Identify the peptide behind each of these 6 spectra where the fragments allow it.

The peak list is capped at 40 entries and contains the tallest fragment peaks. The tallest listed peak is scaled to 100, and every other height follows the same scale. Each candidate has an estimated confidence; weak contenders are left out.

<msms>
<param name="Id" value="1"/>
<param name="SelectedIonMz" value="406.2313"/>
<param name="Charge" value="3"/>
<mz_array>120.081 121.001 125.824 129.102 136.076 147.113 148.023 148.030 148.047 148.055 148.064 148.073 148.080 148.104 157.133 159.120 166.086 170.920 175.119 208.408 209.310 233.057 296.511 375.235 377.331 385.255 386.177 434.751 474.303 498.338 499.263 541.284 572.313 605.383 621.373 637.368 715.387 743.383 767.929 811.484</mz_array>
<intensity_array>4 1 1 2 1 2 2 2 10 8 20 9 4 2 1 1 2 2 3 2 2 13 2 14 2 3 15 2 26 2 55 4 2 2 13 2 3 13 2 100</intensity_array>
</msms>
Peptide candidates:
- (+57.02)-RGDLPFVVTR (confidence 60%)
- RGD(+57.02)LPFVVTR (confidence 10%)
- none of these (confidence 30%)
Too few site-determining ions to place the modification firmly.
Ion assignments, assuming the first: 120.081 imm. F | 175.119 y1 | 375.235 y3 | 386.177 b3 | 474.303 y4 | 499.263 b4 | 621.373 y5 | 715.387 a6 | 743.383 b6

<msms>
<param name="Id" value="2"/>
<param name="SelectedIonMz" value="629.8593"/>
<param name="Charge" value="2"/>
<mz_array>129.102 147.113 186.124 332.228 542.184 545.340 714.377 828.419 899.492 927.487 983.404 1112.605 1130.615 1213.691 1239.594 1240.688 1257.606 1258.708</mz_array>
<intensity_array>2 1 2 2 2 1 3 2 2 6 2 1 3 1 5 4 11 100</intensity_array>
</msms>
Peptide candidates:
- LRSEIDNVK(+57.02)K (confidence 40%)
- none of these (confidence 60%)
Ion assignments: 129.102 y1-H2O | 147.113 y1 | 332.228 y2 | 545.340 y4 | 714.377 b6 | 828.419 b7 | 899.492 a8 | 927.487 b8 | 1112.605 b9 | 1258.708 prec

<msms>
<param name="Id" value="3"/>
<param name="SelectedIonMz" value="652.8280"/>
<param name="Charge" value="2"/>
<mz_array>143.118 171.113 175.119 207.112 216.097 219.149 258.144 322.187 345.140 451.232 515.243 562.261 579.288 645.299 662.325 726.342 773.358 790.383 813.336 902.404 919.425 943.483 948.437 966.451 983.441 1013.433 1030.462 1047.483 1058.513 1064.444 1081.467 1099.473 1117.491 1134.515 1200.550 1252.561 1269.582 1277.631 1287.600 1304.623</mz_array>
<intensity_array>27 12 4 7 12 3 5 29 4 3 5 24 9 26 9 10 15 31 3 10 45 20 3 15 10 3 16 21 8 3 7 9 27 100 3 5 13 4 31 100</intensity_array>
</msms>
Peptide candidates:
- VFDPQSDK(+57.02)PSK (confidence 30%)
- none of these (confidence 70%)
Ion assignments: 219.149 a2 | 943.483 y8 | 1058.513 y9

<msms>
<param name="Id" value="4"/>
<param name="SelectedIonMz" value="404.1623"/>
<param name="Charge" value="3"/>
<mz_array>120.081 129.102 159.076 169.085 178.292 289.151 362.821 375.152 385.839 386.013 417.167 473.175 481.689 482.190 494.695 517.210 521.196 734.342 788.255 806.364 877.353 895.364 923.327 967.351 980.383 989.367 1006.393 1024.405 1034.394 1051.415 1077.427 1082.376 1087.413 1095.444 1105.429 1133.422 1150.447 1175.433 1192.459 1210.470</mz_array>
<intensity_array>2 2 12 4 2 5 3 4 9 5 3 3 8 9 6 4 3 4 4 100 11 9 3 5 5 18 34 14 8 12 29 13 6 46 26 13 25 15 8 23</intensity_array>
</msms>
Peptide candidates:
- DAEEWFFTK, carrying a calcium ion in place of two protons (+37.947 Da) at an undetermined site (confidence 30%)
- none of these (confidence 70%)
Ion assignments: 120.081 imm. F | 129.102 y1-H2O | 159.076 a2 | 877.353 y6-H2O | 895.364 y6 | 1006.393 y7-H2O | 1024.405 y7 | 1077.427 y8-H2O | 1095.444 y8 | 1210.470 prec

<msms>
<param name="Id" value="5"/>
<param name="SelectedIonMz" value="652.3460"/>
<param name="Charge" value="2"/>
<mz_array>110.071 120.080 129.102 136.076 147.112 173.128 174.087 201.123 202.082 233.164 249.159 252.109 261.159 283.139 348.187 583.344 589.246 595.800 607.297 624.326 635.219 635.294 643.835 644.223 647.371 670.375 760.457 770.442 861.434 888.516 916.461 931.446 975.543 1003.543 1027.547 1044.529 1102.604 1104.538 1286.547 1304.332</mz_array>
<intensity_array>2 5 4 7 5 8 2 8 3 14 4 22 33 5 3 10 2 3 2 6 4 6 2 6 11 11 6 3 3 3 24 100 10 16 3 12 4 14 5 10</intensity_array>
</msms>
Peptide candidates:
- NSVS(+27.99)QISVLSGGK (confidence 90%)
Ion assignments: 129.102 y1-H2O | 147.112 y1 | 174.087 a2 | 202.082 b2 | 261.159 y3 | 283.139 b3-H2O | 348.187 y4 | 643.835 prec-NH3²⁺ | 647.371 y7 | 760.457 y8 | 888.516 y9 | 1003.543 y10 | 1102.604 y11

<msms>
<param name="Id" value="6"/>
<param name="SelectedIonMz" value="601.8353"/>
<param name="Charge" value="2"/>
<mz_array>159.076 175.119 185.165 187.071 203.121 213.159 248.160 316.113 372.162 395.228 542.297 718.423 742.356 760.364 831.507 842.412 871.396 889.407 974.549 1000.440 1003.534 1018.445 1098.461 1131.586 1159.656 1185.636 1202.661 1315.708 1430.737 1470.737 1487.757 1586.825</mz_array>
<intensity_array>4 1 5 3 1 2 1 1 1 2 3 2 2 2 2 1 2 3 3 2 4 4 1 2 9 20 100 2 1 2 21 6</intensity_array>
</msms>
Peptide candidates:
- (+43.01)-RGDLPFVVTR (confidence 35%)
- none of these (confidence 65%)
Ion assignments: 175.119 y1 | 372.162 b3 | 718.423 y6 | 831.507 y7 | 1202.661 prec

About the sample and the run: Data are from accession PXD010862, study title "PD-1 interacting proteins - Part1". Sample source (organism): Mus musculus. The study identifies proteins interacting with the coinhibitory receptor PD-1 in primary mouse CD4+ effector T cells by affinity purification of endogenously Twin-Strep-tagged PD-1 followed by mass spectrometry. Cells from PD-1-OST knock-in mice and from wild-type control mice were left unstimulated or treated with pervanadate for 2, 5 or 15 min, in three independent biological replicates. Cleavage enzyme: trypsin. MS/MS acquired on Orbitrap Fusion Lumos. The peak lists were processed by MaxQuant, which moves fragments of known charge to their 1+ m/z.